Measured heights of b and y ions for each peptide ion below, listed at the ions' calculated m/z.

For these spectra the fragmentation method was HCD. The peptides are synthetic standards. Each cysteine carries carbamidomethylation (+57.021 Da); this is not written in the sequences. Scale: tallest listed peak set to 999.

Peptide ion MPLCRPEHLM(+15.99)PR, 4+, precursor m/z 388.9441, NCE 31
175.119 <149> = y1; 266.649 <30> = y4^2;
272.172 <373> = y2; 335.179 <60> = y5^2;
378.188 <15> = b6^2; 404.531 <89> = y9^3;
419.207 <194> = y3; 442.225 <268> = y10^3;
448.226 <75> = y7^2; 474.576 <597> = y11^3;
526.277 <75> = y8^2; 532.291 <179> = y4;
606.292 <999> = y9^2; 662.834 <939> = y10^2;
669.350 <45> = y5; 895.445 <75> = y7

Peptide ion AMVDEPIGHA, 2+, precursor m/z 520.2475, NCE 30
203.085 <929> = b2; 227.114 <170> = y2;
284.135 <330> = y3; 302.153 <110> = b3;
397.219 <60> = y4; 417.180 <60> = b4;
419.209 <70> = y8^2; 484.729 <80> = y9^2;
494.272 <829> = y5; 623.315 <270> = y6;
738.342 <969> = y7; 837.410 <999> = y8

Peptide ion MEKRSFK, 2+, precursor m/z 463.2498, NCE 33
147.113 <559> = y1; 261.090 <80> = b2;
333.208 <140> = y5^2; 397.730 <110> = y6^2;
537.314 <500> = y4; 665.409 <989> = y5;
779.387 <350> = b6; 794.452 <999> = y6

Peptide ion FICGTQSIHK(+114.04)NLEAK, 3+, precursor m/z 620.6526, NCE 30
147.113 <70> = y1; 218.150 <110> = y2;
261.160 <120> = b2; 347.193 <20> = y3;
421.190 <40> = b3; 460.277 <20> = y4;
477.262 <20> = y7^2; 574.320 <30> = y5;
577.320 <30> = y9^2; 641.349 <20> = y10^2;
691.873 <50> = y11^2; 720.384 <320> = y12^2;
800.399 <999> = y13^2; 816.457 <60> = y6;
856.941 <80> = y14^2; 953.516 <100> = y7;
1066.600 <20> = y8; 1153.632 <50> = y9

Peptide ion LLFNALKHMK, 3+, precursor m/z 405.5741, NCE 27
147.113 <160> = y1; 227.175 <100> = b2;
278.153 <100> = y2; 364.218 <40> = y6^2;
415.212 <140> = y3; 421.239 <210> = y7^2;
494.773 <999> = y8^2; 543.307 <150> = y4;
551.315 <679> = y9^2; 559.324 <20> = b5;
656.391 <90> = y5; 727.428 <200> = y6;
841.471 <190> = y7; 988.540 <10> = y8

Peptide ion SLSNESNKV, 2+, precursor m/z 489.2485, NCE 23
118.086 <30> = y1; 201.123 <370> = b2;
246.181 <20> = y2; 288.155 <70> = b3;
360.224 <20> = y3; 389.190 <70> = y7^2;
430.709 <30> = b8^2; 445.733 <30> = y8^2;
447.256 <80> = y4; 531.241 <30> = b5;
576.299 <50> = y5; 690.342 <120> = y6;
732.316 <10> = b7; 777.374 <999> = y7;
860.411 <40> = b8

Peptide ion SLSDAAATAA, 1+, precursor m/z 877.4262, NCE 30
201.123 <387> = b2; 474.219 <532> = b5;
545.257 <999> = b6; 616.294 <467> = b7;
717.341 <403> = b8

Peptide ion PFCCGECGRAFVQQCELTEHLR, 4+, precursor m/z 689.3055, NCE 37
175.119 <480> = y1; 245.128 <460> = b2;
288.203 <160> = y2; 328.180 <110> = y5^2;
384.722 <80> = y6^2; 405.159 <280> = b3;
425.262 <509> = y3; 554.305 <380> = y4;
598.226 <370> = b10^2; 615.313 <80> = y15^3;
655.352 <999> = y5; 671.760 <549> = b11^2;
721.294 <440> = b12^2; 768.436 <789> = y6;
785.323 <210> = b13^2; 897.479 <519> = y7;
1057.510 <529> = y8; 1095.513 <120> = y18^2;
1175.528 <140> = y19^2; 1185.568 <190> = y9

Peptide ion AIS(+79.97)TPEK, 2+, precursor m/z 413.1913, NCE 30
147.113 <649> = y1; 185.128 <519> = b2;
276.155 <100> = y2; 373.208 <999> = y3;
377.673 <190> = y6^2; 474.256 <330> = y4;
641.254 <689> = y5

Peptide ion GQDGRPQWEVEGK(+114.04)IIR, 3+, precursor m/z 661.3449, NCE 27
175.119 <150> = y1; 186.087 <290> = b2;
288.203 <100> = y2; 301.114 <60> = b3;
350.727 <60> = y5^2; 401.287 <100> = y3;
415.248 <30> = y6^2; 463.217 <70> = b8^2;
464.782 <90> = y7^2; 514.237 <140> = b5;
527.739 <270> = b9^2; 529.304 <20> = y8^2;
577.273 <160> = b10^2; 641.794 <70> = b11^2;
643.425 <30> = y4; 700.446 <579> = y5;
734.899 <50> = y11^2; 739.348 <160> = b7;
791.374 <30> = b13^2; 812.950 <40> = y12^2;
829.489 <749> = y6; 841.460 <320> = y13^2;
898.974 <999> = y14^2; 925.427 <130> = b8;
928.557 <400> = y7; 1054.470 <230> = b9;
1057.600 <120> = y8; 1153.538 <80> = b10;
1243.679 <30> = y9; 1282.581 <40> = b11

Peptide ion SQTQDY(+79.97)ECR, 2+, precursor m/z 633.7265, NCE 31
175.119 <90> = y1; 216.098 <629> = b2;
317.146 <110> = b3; 335.150 <140> = y2;
464.192 <90> = y3; 475.657 <50> = y6^2;
526.181 <140> = y7^2; 707.222 <240> = y4;
822.249 <659> = y5; 932.303 <90> = b7;
950.307 <80> = y6; 1051.355 <999> = y7

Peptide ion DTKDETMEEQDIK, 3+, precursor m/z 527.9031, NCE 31
147.113 <290> = y1; 217.082 <90> = b2;
260.197 <380> = y2; 345.177 <50> = b3;
345.651 <30> = b6^2; 375.224 <160> = y3;
446.708 <50> = y7^2; 460.204 <110> = b4;
503.282 <200> = y4; 589.246 <220> = b5;
632.325 <589> = y5; 683.314 <60> = y11^2;
690.294 <569> = b6; 761.368 <999> = y6;
821.335 <120> = b7; 892.408 <200> = y7;
950.377 <30> = b8